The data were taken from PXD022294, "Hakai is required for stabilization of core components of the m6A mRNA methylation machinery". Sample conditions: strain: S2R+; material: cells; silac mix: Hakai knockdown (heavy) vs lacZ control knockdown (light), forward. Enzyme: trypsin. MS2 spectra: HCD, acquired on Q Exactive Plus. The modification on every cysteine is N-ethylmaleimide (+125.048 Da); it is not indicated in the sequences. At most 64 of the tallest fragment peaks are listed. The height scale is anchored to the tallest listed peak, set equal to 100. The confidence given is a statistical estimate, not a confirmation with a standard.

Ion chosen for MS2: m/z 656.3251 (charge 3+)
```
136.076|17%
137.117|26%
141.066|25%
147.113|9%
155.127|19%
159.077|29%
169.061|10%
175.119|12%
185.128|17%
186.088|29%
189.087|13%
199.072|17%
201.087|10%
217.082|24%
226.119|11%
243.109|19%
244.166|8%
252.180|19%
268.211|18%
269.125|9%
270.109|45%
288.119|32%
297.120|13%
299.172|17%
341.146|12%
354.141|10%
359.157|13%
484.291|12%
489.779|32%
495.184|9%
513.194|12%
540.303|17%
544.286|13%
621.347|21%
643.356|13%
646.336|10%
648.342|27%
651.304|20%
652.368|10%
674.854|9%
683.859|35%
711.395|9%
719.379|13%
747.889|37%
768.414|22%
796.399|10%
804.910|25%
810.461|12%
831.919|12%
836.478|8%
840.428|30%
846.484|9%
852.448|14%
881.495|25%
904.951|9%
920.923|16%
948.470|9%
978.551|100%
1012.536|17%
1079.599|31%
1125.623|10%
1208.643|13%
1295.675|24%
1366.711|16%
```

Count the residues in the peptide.
Length: 19 residues.

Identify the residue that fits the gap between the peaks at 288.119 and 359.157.
Measured gap 71.038 versus residue mass 71.037: a match to alanine (A).

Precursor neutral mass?
From (m/z − 1.00728) × 3 we get 1965.953 Da.

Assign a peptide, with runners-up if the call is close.
ASEANGAASETPLFHSELK[Label:13C(6)15N(2)] - secure

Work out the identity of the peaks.
978.551 y8, 270.109 b3-H2O, 747.889 y14^2, 683.859 y12^2, 489.779 y8^2, 288.119 b3, 1079.599 y9, 840.428 y16^2, 159.077 b2, 186.088 int. AN, 648.342 y11^2, 137.117 y1-H2O, 881.495 y7, 804.910 y15^2, 141.066 b2-H2O, 1295.675 y11, 217.082 int. SE, 768.414 y6, 621.347 y5, 155.127 y1, 243.109 int. ANG, 268.211 y2, 199.072 int. SE-H2O, 540.303 y9^2, 1366.711 y12, 359.157 b4, 189.087 int. SE-CO, 719.379 y13^2, 1208.643 y10, 484.291 y4, 513.194 b6-NH3, 831.919 y16-NH3^2, 341.146 b4-H2O, 796.399 y15-NH3^2, 201.087 int. EA, 354.141 int. HSE, 904.951 y17^2, 948.470 y18^2, 674.854 y12-H2O^2

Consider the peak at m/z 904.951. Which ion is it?
For m/z 904.951, the assignment is y17^2: the last 17 residues (EANGAASETPLFHSELK), charge 2+.

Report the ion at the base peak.
The ion y8 accounts for m/z 978.551: the last 8 residues (PLFHSELK), charge 1+.